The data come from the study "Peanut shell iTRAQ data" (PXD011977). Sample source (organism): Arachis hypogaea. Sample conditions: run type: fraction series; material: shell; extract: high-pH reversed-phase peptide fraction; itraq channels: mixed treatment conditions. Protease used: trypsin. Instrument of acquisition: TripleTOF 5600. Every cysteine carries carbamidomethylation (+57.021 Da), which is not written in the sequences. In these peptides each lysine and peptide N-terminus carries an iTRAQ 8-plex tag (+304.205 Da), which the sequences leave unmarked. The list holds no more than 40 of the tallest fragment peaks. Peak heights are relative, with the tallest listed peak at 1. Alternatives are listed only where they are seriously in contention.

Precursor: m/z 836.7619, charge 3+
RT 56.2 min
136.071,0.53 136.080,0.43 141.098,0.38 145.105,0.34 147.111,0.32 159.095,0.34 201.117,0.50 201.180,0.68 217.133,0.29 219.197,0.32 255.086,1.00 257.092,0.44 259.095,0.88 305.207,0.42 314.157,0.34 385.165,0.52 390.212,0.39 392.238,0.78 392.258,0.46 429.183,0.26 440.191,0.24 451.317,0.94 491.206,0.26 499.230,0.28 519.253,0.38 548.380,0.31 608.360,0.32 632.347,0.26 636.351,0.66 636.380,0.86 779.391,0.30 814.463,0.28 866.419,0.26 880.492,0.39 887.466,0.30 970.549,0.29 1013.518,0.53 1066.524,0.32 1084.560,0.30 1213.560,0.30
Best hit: SPFPFSQTVEAFSFLETNR
Confidence: 90%
Mods: only the fixed ones
Elemental formula: C109[13C]7H170N27[15N]O34
Calculated monoisotopic mass: 2507.2639 Da
Mass error: -0.0 ppm
Bond coverage: 9 of 18
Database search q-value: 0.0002
Source protein: Enoyl reductase (ER) domain-containing protein (Ahy_B06g085054, A0A444YTE4)
Location: 289-307
Ion assignments:
136.071,0.53(unassigned) 136.080,0.43(unassigned) 141.098,0.38(unassigned) 145.105,0.34(unassigned) 147.111,0.32(unassigned) 159.095,0.34(unassigned) 201.117,0.50(unassigned) 201.180,0.68(unassigned) 217.133,0.29(unassigned) 219.197,0.32(unassigned) 255.086,1.00(unassigned) 257.092,0.44(unassigned) 259.095,0.88(unassigned) 305.207,0.42(unassigned) 314.157,0.34(unassigned) 385.165,0.52(unassigned) 390.212,0.39(y3) 392.238,0.78(b1) 392.258,0.46(unassigned) 429.183,0.26(unassigned) 440.191,0.24(unassigned) 451.317,0.94(unassigned) 491.206,0.26(unassigned) 499.230,0.28(unassigned) 519.253,0.38(y4) 548.380,0.31(unassigned) 608.360,0.32(a3) 632.347,0.26(y5) 636.351,0.66(unassigned) 636.380,0.86(b3) 779.391,0.30(y6) 814.463,0.28(unassigned) 866.419,0.26(unassigned) 880.492,0.39(b5) 887.466,0.30(unassigned) 970.549,0.29(unassigned) 1013.518,0.53(y8) 1066.524,0.32(y9-H2O) 1084.560,0.30(y9) 1213.560,0.30(unassigned)